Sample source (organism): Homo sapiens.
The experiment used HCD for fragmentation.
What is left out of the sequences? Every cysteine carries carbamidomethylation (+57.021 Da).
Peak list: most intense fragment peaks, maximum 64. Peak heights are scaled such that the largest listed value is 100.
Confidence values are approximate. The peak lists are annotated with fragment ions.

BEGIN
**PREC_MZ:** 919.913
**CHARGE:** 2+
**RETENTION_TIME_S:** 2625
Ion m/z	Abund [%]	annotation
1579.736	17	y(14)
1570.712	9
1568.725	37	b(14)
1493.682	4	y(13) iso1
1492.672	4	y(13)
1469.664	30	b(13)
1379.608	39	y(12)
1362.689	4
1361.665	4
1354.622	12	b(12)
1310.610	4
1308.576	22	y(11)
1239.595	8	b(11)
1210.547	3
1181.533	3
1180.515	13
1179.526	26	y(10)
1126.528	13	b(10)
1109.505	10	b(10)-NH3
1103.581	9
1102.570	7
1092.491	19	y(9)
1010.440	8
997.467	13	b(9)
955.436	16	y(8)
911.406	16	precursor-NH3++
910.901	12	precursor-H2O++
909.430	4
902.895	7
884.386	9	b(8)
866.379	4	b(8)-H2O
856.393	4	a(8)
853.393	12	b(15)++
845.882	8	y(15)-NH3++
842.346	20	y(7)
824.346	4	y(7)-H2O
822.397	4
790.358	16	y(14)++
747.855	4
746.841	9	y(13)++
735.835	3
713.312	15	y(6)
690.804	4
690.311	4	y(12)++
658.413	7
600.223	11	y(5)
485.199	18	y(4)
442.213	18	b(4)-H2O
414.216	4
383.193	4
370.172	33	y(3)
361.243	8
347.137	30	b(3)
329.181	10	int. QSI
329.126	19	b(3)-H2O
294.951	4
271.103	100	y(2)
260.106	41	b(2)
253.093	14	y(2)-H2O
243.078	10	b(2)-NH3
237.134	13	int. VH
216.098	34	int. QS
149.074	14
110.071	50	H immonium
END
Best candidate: MQSIAESHLELDDVHD, very high, 99%
Modified residues: none | Molecular formula: C76H119N21O30S | Calculated mass: 1837.8152 Da | Share of listed intensity explained: 86% | Cleavages seen: 14 of 15 | Protein: Gamma-tubulin complex component 5 (TUBGCP5, Q96RT8) | Position in protein: 628-643 | Organism: Homo sapiens | Measured neutral mass: 1837.811 Da | Stretches of unproven order: M1-Q2